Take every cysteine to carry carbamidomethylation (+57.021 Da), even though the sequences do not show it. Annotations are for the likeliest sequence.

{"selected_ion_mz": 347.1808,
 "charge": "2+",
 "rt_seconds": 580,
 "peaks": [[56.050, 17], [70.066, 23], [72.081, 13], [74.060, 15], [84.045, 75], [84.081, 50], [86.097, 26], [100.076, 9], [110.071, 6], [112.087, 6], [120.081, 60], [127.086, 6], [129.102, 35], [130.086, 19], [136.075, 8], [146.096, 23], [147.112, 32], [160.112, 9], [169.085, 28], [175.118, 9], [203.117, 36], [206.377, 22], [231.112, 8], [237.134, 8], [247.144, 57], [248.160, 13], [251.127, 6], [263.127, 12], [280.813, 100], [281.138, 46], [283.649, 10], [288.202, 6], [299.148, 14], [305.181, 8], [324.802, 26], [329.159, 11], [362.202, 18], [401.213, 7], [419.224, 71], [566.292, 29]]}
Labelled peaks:
419.22,y(5)
120.08,F immonium
247.14,a(2)
84.08,K-17 immonium
129.10,y(1)-18
147.11,y(1)
566.29,y(6)
130.09,y(1)-17
362.20,y(4)
74.06,T immonium
248.16,y(2)
283.65,y(6)^2
100.08,a(1)
305.18,y(3)
401.21,y(5)-18
Peptide call: [+26.0157]-TFGGGTK
Reliability: 90%
Modifications: an acetaldehyde adduct on the N-terminus
Calculated monoisotopic mass: 692.3493 Da
Cleavages seen: 6 of 6
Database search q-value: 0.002

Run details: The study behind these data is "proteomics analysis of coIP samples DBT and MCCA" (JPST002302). Sample from Mus musculus. Peptides were produced with trypsin as the protease. MS2 spectra: HCD, acquired on Q Exactive.